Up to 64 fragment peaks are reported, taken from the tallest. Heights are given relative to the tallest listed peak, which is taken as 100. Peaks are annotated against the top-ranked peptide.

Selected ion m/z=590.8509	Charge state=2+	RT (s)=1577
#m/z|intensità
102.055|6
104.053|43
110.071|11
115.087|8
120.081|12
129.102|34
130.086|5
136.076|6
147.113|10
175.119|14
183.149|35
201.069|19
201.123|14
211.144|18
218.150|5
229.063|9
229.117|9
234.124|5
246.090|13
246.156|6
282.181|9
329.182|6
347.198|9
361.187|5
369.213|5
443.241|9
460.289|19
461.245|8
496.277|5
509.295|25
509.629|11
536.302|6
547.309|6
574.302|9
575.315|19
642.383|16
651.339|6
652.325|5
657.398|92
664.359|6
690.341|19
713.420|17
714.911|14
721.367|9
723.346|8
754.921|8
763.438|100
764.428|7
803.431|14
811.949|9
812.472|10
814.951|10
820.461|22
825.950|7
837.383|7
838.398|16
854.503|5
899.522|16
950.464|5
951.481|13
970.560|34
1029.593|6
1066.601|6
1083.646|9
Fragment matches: 129.102 (y(1)-18), 130.086 (y(1)-17), 147.113 (y(1)), 183.149 (a(2)), 201.123 (y(2)-17), 211.144 (b(2)), 218.150 (y(2)), 282.181 (b(3)), 329.182 (ASVA internal), 369.213 (b(4)), 496.277 (PDLVA internal), 642.383 (y(6)), 713.420 (y(7)), 899.522 (y(9)), 970.560 (y(10)), 1083.646 (y(11))
Top candidate: PLASVAPDLVAK
ID confidence: 0.99
Elemental formula: C54H93N13O16
Calculated mass: 1179.6863 Da
Bond coverage: 8 of 11
Source protein: Uncharacterized protein (Amuc_0513, B2UNY1)
Position in protein: 47-58
Specificity: one end was not made by the enzyme

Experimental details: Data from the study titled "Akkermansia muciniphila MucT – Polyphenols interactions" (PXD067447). Biological source: Akkermansia muciniphila ATCC BAA-835. Enzyme used for proteolysis: trypsin. Peptides were fragmented with HCD and the spectra were recorded on Orbitrap Exploris 480.